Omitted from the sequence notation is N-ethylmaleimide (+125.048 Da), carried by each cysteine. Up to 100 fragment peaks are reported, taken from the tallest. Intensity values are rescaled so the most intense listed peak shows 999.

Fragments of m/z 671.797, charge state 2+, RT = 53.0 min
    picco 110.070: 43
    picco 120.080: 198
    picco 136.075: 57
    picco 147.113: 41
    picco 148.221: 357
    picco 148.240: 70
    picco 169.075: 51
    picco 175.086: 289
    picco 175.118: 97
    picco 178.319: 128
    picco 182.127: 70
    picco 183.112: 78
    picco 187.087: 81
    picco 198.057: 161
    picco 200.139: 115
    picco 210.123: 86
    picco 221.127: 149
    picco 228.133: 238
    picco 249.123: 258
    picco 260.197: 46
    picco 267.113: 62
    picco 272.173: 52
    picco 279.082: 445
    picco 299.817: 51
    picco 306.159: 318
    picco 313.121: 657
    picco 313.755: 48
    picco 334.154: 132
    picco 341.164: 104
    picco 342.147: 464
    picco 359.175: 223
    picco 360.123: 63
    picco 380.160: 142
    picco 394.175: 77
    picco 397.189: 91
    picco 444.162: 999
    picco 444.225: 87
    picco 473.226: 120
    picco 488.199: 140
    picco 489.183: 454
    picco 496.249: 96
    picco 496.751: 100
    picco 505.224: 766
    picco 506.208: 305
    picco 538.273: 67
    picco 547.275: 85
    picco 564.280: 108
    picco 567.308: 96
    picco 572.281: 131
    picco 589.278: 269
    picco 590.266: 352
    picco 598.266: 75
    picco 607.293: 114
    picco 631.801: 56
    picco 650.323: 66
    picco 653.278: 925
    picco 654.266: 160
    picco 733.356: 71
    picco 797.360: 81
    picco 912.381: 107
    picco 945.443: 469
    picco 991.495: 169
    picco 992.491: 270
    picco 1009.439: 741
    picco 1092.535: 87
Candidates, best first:
- FWPDM(ox)YAGPSR | 99%
Modifications: oxidation on M5
Calculated mass: 1341.5812 Da
Bonds covered: 6 of 10
Precursor neutral mass: 1341.579 Da
Residues whose order the peaks leave open: Y6-S10
Ions assigned:
y1: 175.118
y6: 650.323
y7: 797.360
y8: 912.381
y9: 1009.439
y9++: 505.224
y10++: 598.266
b2: 334.154
y7-CH4SO: 733.356
y9-CH4SO: 945.443
y9-CH4SO++: 473.226
a2: 306.159
PDM(ox) internal: 360.123
F immonium: 120.080
Y immonium: 136.075

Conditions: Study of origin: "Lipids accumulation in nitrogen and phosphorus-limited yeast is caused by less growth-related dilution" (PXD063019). The study's record names Yarrowia lipolytica and Rhodotorula toruloides. The sample: strain: IFO0880; material: cells; method: label-free data-dependent acquisition, Orbitrap Fusion Lumos. Proteins were subjected to digestion with trypsin. Peptide fragmentation: HCD.